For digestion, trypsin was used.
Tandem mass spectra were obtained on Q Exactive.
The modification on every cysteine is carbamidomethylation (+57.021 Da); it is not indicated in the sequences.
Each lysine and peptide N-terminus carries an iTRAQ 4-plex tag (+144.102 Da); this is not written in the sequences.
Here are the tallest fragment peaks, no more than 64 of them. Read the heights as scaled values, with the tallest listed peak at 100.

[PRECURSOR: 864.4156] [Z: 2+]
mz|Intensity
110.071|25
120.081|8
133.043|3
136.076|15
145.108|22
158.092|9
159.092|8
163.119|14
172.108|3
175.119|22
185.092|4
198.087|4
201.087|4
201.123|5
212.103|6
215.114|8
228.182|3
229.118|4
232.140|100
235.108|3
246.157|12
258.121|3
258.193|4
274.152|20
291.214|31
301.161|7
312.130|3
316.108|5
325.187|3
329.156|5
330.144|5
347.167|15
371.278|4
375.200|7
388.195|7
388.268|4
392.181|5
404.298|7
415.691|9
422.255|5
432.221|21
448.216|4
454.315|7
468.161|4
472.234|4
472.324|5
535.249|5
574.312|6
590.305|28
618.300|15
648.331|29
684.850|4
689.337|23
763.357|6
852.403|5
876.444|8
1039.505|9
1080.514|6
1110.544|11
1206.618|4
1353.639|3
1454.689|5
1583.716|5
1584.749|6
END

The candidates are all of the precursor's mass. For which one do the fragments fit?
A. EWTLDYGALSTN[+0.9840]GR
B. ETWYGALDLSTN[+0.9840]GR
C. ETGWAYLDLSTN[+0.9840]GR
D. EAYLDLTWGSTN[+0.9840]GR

Final answer: C, ETGWAYLDLSTN[+0.9840]GR.

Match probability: 90%
Matched peaks:
175.12 y1
232.14 y2
347.17 y3
448.22 y4
535.25 y5
648.33 y6
763.36 y7
876.44 y8
1039.51 y9
1110.54 y10
1353.64 y12
1454.69 y13
274.15 b1
375.20 b2
432.22 b3
618.30 b4
689.34 b5
852.40 b6
1080.51 b8
158.09 y1-NH3
215.11 y2-NH3
329.16 y3-H2O
330.14 y3-NH3
246.16 a1
590.31 a4
201.12 internal LS
229.12 internal LD
235.11 internal AY
392.18 internal YLD
136.08 imm. Y
159.09 imm. W
145.11 whole tag